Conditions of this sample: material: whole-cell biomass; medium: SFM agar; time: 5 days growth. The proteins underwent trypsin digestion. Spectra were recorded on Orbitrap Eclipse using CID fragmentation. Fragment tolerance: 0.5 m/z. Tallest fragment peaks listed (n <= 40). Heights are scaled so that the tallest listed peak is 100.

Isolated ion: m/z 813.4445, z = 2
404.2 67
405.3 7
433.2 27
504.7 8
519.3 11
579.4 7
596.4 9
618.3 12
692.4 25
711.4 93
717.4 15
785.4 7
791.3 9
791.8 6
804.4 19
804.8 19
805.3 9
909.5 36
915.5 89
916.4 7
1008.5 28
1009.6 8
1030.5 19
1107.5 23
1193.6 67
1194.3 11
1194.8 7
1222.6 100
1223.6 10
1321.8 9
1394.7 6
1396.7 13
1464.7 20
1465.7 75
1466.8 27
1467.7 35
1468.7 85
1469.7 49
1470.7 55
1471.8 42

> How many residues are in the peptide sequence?
It has 12 residues.

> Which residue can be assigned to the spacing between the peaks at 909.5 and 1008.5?
Taking the difference yields 99.0, in agreement with valine (V), residue mass 99.1.

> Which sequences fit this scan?
#1 (tmtpro)-QYDVVVVDTAGR (confident, 99%)

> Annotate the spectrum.
404.2 = y4; 433.2 = b1; 519.3 = y5; 579.4 = b2-NH3; 596.4 = b2; 618.3 = y6; 711.4 = b3; 717.4 = y7; 804.4 = precursor-H2O++; 909.5 = b5; 915.5 = y9; 916.4 = y9 M+1; 1008.5 = b6; 1009.6 = b6 M+1; 1030.5 = y10; 1107.5 = b7; 1193.6 = y11; 1222.6 = b8; 1223.6 = b8 M+1; 1394.7 = b10

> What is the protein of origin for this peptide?
Signal recognition particle protein (ffh, A0A291QGU9), residues 185 to 196.

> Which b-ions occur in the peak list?
b1, b2, b3, b5, b6, b7, b8 and b10.

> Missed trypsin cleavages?
No missed sites.

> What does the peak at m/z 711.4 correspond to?
m/z 711.4 is assigned as b3, that is, the first 3 residues (QYD), charge 1+.